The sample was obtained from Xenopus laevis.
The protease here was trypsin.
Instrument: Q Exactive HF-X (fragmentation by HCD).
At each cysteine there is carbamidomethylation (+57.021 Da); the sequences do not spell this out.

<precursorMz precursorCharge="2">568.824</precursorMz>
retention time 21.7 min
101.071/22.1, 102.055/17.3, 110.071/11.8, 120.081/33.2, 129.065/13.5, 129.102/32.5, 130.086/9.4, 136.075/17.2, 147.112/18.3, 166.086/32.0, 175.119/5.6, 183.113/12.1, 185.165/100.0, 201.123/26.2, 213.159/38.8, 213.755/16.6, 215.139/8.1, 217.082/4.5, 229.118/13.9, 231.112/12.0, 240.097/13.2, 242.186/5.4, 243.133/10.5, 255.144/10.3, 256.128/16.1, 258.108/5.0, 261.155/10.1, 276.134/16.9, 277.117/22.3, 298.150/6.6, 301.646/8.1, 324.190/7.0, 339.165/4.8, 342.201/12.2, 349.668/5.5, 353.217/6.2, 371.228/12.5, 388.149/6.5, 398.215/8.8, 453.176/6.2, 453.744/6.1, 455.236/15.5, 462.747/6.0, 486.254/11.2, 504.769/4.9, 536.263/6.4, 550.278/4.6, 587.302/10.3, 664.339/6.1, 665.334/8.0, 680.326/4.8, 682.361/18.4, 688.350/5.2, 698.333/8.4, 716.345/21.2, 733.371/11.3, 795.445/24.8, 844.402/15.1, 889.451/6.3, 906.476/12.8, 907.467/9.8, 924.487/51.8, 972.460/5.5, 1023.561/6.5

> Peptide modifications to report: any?
No reportable modification.

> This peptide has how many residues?
Residues: 10.

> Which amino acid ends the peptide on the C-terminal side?
K (lysine).

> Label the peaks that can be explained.
147.112 → y1
261.155 → y2
398.215 → y3
455.236 → y4
682.361 → y6
795.445 → y7
924.487 → y8
462.747 → y8(2+)
1023.561 → y9
213.159 → b2
342.201 → b3
129.102 → y1-H2O
130.086 → y1-NH3
665.334 → y6-NH3
906.476 → y8-H2O
907.467 → y8-NH3
453.744 → y8-H2O(2+)
324.190 → b3-H2O
185.165 → a2
201.123 → VE-CO internal
215.139 → EL-CO internal
229.118 → VE internal
243.133 → EL internal
102.055 → imm E
110.071 → imm H

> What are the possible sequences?
LVELNLGHNK (0.99)

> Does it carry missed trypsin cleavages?
The peptide contains none.

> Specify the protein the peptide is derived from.
Osteomodulin (LOC108714577, A0A8J0V3M4), residues 278 to 287 (shared; other genes: 3).

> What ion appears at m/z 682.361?
The identity of the m/z 682.361 peak is y6: the last 6 residues (NLGHNK), charge 1+.